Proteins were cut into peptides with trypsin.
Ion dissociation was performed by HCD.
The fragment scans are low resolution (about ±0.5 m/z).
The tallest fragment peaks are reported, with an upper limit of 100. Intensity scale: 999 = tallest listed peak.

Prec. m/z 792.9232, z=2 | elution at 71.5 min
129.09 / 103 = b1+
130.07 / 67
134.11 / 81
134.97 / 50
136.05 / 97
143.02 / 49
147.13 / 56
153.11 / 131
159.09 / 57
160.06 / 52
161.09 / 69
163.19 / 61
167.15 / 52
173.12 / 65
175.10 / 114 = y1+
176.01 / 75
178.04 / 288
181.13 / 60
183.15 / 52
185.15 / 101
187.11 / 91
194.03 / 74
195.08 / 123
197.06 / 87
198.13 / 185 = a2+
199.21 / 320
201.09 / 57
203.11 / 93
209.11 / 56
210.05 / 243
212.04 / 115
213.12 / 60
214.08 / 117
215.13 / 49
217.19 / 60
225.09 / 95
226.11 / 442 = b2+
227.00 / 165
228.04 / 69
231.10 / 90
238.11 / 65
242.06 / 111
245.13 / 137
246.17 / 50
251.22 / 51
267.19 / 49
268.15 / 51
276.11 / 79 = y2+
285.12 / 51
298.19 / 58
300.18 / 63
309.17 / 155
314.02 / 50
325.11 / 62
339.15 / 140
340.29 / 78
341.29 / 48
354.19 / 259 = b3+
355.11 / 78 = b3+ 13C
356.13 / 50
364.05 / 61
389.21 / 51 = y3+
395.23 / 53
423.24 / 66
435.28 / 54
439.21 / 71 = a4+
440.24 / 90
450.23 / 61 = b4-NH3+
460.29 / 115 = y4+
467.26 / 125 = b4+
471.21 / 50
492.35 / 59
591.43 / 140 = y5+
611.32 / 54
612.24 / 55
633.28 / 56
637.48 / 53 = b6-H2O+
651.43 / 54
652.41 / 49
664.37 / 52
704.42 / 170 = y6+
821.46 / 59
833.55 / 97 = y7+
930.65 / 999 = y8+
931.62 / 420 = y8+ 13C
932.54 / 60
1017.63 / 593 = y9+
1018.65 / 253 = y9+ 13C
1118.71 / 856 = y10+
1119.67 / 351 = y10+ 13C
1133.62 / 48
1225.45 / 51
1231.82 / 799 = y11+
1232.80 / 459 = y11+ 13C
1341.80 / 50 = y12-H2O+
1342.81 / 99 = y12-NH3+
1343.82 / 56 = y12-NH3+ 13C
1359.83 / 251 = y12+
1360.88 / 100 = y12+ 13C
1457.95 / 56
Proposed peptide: [+57.0215]-APQLTSPELMALTR (fair)
Observed mass: 1583.832 Da